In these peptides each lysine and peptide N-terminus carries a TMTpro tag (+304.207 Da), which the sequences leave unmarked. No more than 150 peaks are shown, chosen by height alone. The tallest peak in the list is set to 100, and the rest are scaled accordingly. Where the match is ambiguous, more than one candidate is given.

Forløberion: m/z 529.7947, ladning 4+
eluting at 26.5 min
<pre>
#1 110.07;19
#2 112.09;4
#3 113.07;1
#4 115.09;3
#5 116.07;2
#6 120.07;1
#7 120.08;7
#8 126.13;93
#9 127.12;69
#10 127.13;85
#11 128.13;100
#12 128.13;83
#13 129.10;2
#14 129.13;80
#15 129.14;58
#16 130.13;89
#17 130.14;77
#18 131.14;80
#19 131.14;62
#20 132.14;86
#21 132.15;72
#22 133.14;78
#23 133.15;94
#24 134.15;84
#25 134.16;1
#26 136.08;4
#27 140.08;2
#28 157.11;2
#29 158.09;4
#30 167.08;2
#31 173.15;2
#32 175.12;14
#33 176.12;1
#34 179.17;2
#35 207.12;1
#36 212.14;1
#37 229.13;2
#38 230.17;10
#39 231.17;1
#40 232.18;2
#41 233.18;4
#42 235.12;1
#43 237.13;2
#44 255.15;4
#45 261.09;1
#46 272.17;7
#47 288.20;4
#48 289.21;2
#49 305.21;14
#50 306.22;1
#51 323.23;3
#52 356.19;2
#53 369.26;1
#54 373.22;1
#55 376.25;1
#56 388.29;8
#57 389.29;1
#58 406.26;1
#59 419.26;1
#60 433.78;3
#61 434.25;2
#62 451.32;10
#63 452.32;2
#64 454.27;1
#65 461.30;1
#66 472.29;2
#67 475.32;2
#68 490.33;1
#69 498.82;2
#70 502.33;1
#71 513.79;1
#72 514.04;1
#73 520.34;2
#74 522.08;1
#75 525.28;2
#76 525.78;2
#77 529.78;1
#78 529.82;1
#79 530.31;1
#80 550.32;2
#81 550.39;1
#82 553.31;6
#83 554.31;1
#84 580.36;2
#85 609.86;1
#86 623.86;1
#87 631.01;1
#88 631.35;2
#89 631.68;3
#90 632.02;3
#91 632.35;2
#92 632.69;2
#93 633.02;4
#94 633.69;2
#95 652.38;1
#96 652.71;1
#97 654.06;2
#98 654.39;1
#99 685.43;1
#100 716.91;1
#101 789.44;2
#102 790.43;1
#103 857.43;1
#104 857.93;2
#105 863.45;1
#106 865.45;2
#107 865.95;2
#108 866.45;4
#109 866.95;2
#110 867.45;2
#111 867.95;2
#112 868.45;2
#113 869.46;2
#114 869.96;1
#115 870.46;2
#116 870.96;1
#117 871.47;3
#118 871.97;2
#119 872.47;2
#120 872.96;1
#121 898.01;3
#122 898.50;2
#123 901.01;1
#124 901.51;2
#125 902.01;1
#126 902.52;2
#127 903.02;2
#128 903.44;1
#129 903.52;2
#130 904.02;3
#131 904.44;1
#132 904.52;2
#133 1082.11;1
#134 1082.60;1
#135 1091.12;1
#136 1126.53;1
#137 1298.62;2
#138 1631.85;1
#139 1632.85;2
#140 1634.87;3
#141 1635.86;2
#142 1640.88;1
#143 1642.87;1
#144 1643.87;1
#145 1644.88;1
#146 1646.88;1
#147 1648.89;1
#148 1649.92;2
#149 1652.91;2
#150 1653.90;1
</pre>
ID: KATSCFPRPM(ox)TPR, probability 99%
Modifications: oxidation on M10
Monoisotopic mass: 2115.1578 Da
Precursor error: -3.8 ppm
Cleavages seen: 7 of 12
Precursor neutral mass: 2115.150 Da
Peaks accounted for: immonium R-NH3 = 112.09 | immonium F = 120.08 | tag reporter = 126.13 | tag reporter = 127.12 | tag reporter = 127.13 | tag reporter = 128.13 | tag reporter = 128.13 | tag reporter = 129.13 | tag reporter = 129.14 | tag reporter = 130.13 | tag reporter = 130.14 | tag reporter = 131.14 | tag reporter = 131.14 | tag reporter = 132.14 | tag reporter = 132.15 | tag reporter = 133.14 | tag reporter = 133.15 | tag reporter = 134.15 | tag reporter = 134.16 | y1-H2O = 157.11 | y1-NH3 = 158.09 | y1 = 175.12 | y1 isotope = 176.12 | y2-NH3 = 255.15 | y2 = 272.17 | cleaved tag = 305.21 | cleaved tag isotope = 306.22 | y3-NH3 = 356.19 | b1++ = 369.26 | y3 = 373.22 | b4++ = 498.82 | precursor-CH4SO++++ = 513.79 | precursor-CH4SO++++ isotope = 514.04 | b5++ = 550.32 | y5-CH4SO = 553.31 | y5-CH4SO isotope = 554.31 | b6++ = 623.86 | y7 = 870.46

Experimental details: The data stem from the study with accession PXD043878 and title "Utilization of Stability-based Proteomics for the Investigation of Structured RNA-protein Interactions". The sample material stems from Homo sapiens. Sample details: strain: LNCaP; material: nuclear lysate. The peptides come from proteins digested with trypsin. Measured on Orbitrap Exploris 480 (HCD).